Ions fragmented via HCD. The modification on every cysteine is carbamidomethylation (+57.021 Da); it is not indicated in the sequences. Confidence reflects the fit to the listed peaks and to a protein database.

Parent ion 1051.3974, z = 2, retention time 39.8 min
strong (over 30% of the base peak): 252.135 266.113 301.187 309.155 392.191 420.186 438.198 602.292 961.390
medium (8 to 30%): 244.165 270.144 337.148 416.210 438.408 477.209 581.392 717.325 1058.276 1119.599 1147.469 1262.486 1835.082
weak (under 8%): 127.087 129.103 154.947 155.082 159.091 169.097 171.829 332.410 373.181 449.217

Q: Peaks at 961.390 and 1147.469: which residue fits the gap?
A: It works out to 186.079, which fits tryptophan (W) (residue mass 186.079).

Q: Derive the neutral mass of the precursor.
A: 2100.780 Da. Working: subtract the proton mass 1.00728 from the m/z, then multiply by 2.

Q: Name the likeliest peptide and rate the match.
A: [-17.0265]-QGPATGDDDDWDEDWDGPK [99%]

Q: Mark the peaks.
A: 266.11 -> b3, 301.19 -> y3, 252.14 -> int(PAT-H2O), 420.19 -> b5-H2O, 961.39 -> y8, 309.16 -> a4, 438.20 -> b5, 602.29 -> y5, 270.14 -> int(PAT), 1147.47 -> y9, 244.17 -> y2, 337.15 -> b4, 477.21 -> b6-H2O, 717.33 -> y6, 1262.49 -> y10, 416.21 -> y4, 155.08 -> int(GP), 129.10 -> y1-H2O, 159.09 -> imm. W, 169.10 -> int(PA), 127.09 -> int(GP-CO)

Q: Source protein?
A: Sorting nexin-9 (SNX9, Q9Y5X1), residues 155 to 173.

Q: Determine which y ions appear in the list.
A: y2, y3, y4, y5, y6, y8, y9 and y10.